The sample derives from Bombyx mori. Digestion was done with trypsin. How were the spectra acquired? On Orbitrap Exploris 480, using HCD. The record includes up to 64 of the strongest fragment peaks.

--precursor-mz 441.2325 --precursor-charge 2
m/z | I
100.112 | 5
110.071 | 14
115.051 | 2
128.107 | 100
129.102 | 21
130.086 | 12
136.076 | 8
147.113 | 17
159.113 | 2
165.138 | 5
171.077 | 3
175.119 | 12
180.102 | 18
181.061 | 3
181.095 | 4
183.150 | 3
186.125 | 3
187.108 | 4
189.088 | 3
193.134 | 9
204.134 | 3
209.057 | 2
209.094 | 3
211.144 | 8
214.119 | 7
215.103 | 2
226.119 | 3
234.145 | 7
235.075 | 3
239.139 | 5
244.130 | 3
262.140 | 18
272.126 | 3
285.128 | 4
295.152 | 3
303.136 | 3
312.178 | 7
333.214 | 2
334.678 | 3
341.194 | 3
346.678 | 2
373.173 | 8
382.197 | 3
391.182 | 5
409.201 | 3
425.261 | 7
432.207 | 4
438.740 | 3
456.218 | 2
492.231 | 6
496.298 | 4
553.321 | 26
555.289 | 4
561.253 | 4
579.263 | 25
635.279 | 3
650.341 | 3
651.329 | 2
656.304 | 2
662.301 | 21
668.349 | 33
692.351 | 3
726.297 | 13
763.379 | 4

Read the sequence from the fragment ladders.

With a charge of 2+, the precursor at m/z 441.2325 amounts to 880.450 Da as a neutral molecule.

y ions in order from the C-terminus, measured from water plus a proton (19.018):
y1 175.119: +156.101 = R
y2 312.178: +137.059 = H
y3 425.261: +113.083 = L/I
y4 496.298: +71.037 = A
y5 553.321: +57.023 = G
y6 668.349: +115.028 = D
Last y ion to whole peptide (MH+): 213.11 = a mass that would fit G + R, or N + V

The b ions, taken from the N-terminus, build up from a proton (1.007):
b? 115.051: +114.044 = possibly N, or G + G
b? 214.119: +99.068 = V

So far the sequence reads [114.044]VDGALHR, with masses in place of the unread parts. L stands for leucine or isoleucine, which have the same mass.

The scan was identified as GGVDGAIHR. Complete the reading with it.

114.044: GG, 114.043 by calculation
The peptide's calculated mass is 880.452 Da.

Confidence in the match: 0.99
Annotation: imm H (110.071), b2 (115.051), y1 (175.119), a3 (186.125), b3 (214.119), internal GVD (272.126), y2-NH3 (295.152), y2 (312.178), y6++ (334.678), y3 (425.261), y4 (496.298), y5 (553.321), y6-H2O (650.341), y6 (668.349)